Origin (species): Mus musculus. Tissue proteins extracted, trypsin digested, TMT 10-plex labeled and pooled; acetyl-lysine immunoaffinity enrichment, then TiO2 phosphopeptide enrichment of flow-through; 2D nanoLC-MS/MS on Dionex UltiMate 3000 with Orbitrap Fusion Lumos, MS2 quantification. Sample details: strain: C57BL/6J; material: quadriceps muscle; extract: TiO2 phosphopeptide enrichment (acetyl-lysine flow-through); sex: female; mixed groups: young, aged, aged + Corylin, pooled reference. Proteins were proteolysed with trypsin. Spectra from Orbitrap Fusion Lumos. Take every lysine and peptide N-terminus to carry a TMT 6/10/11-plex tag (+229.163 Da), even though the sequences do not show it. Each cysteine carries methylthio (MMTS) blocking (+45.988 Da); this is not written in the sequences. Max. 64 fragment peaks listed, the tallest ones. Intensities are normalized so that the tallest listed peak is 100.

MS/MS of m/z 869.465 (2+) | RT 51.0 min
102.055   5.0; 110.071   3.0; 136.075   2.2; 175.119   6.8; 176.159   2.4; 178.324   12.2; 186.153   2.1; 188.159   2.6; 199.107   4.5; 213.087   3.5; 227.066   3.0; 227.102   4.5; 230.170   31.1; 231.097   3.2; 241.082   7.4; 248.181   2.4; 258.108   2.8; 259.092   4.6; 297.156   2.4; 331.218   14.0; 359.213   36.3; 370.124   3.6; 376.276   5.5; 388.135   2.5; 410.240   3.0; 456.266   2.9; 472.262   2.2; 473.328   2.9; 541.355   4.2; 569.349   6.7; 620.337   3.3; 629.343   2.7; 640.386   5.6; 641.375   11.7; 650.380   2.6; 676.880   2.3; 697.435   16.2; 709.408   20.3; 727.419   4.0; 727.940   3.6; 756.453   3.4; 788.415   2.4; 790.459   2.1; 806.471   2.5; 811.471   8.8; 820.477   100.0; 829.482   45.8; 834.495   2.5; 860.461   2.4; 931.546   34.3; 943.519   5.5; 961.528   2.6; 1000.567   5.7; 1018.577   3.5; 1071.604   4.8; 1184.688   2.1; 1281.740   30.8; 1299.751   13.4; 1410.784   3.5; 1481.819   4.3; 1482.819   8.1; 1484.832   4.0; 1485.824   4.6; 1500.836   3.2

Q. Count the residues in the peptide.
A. 13 residues in total.

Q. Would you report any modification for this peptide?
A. Yes. To report: phosphorylation on S5.

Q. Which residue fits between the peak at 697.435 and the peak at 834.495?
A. Taking the difference yields 137.060, in agreement with histidine (H), residue mass 137.059.

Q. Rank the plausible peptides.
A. EPLAS[Phospho]PHPAQLLR, near certain

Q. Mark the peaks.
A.
E immonium	102.055
H immonium	110.071
y1	175.119
intact tag	230.170
internal PAQ	297.156
a1	331.218
b1	359.213
internal PAQL	410.240
b2	456.266
b7-98^2	472.262
a3	541.355
b3	569.349
b10-98^2	620.337
b4	640.386
y12-98^2	641.375
b11-98^2	676.880
y6	697.435
b5-98	709.408
precursor-98^2	820.477
y7	834.495
precursor-18^2	860.461
y8	931.546
b7-98	943.519
y9-98	1000.567
y10-98	1071.604
y11-98	1184.688
y12-98	1281.740